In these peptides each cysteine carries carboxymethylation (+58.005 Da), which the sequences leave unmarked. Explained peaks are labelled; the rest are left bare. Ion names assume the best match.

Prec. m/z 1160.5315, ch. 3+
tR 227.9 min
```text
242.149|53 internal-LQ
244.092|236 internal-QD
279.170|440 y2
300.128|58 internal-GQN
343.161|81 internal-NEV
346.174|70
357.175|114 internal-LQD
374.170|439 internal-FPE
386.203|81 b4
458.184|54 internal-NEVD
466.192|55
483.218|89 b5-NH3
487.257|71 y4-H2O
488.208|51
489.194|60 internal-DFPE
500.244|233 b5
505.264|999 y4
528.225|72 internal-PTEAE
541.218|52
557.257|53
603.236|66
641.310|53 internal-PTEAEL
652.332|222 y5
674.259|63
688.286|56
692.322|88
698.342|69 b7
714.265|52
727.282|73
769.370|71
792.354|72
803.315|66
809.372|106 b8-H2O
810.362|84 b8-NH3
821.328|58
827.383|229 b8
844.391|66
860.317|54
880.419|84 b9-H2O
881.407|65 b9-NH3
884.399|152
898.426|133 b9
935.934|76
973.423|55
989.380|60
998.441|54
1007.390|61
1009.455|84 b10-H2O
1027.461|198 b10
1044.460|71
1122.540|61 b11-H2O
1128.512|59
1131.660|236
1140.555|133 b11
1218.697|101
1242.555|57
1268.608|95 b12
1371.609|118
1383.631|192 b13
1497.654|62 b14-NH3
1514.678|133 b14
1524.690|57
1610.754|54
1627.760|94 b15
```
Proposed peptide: SLGQNPTEAELQDMINEVDADGNGTIDFPEFL (confidence 90%)
Modified residues: none | Error: +0.1 ppm | Matched intensity: 69% | Observed mass: 3478.573 Da | Stretches of unproven order: S1-Q4, P6-T7, N16-D27, P29-E30, F31-L32

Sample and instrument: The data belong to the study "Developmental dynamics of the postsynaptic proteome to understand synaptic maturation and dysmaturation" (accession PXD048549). The study covers Callithrix jacchus and Mus musculus. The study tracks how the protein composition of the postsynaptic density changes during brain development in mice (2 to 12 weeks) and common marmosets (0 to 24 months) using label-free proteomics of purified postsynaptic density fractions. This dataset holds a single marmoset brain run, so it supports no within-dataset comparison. Recorded for this sample: health: normal; time: adult; extract: postsynaptic density fraction. Peptides were generated by digestion with trypsin. The peptide ions were fragmented by HCD; the mass spectrometer was Q Exactive HF-X.